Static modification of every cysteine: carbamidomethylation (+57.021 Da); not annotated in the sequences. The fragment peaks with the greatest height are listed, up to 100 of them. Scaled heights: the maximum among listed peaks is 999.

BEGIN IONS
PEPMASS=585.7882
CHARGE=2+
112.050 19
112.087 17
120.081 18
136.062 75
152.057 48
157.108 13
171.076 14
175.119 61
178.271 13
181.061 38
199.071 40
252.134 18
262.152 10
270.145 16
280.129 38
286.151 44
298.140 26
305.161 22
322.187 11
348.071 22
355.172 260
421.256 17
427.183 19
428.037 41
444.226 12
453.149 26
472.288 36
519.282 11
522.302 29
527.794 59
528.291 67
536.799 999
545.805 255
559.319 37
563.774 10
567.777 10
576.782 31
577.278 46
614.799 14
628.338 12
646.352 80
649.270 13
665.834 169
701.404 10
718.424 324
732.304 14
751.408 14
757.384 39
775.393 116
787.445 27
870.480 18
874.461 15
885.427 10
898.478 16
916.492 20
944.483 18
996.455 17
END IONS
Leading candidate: RES[Phospho]PVTVFR
How sure: 0.99
PTMs: phosphorylation on S3 | Molecular formula: C48H80N15O17P | Calculated mass: 1169.5594 Da | Explained intensity: 59%
Marked peaks: immonium R-NH3 at 112.087 | immonium F at 120.081 | y_1-H2O at 157.108 | y_1 at 175.119 | b_2 at 286.151 | y_2-NH3 at 305.161 | y_2 at 322.187 | b_3-H3PO4 at 355.172 | y_3 at 421.256 | b_3 at 453.149 | y_4 at 522.302 | precursor-H3PO4++ at 536.799 | precursor-H2O++ at 576.782 | precursor-NH3++ at 577.278 | b_5 at 649.270 | y_6-NH3 at 701.404 | y_6 at 718.424 | b_6-H2O at 732.304 | b_7-H3PO4 at 751.408 | y_7-H3PO4 at 787.445 | y_7 at 885.427 | b_8-H3PO4 at 898.478 | y_8-H3PO4 at 916.492 | b_8 at 996.455

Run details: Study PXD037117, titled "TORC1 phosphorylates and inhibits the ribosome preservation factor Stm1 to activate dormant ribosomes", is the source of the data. Species listed for the study: Saccharomyces cerevisiae and Homo sapiens. The sample: extract: phosphopeptides (Fe(III)-IMAC enrichment). Instrument | Orbitrap Fusion Lumos.